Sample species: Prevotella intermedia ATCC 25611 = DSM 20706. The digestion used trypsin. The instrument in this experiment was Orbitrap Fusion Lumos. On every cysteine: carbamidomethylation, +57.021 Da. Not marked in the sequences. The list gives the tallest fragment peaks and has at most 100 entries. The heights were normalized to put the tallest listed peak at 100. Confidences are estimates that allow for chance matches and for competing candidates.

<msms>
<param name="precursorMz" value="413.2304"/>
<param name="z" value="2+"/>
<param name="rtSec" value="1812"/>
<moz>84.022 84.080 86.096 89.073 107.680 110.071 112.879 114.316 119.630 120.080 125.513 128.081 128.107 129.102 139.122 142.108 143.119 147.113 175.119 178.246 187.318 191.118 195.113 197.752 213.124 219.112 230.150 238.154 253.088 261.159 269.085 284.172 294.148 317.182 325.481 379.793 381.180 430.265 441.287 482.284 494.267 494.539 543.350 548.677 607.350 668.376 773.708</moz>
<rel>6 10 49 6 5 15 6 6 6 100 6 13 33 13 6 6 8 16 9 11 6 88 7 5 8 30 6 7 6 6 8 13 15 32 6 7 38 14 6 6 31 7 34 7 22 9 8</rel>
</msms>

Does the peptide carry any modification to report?
Yes, modified as follows: oxidation on M6.

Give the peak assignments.
y1 (147.113) | y2 (294.148) | y3 (381.180) | y4 (494.267) | y5 (607.350) | b2 (219.112) | y1-H2O (129.102) | y2-CH4SO (230.150) | y3-CH4SO (317.182) | y4-CH4SO (430.265) | y5-CH4SO (543.350) | a2 (191.118) | internal FL (261.159) | immonium K-NH3 (84.080) | immonium L/I (86.096) | immonium F (120.080)

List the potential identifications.
AFLISM[Oxidation]K (confidence 0.99)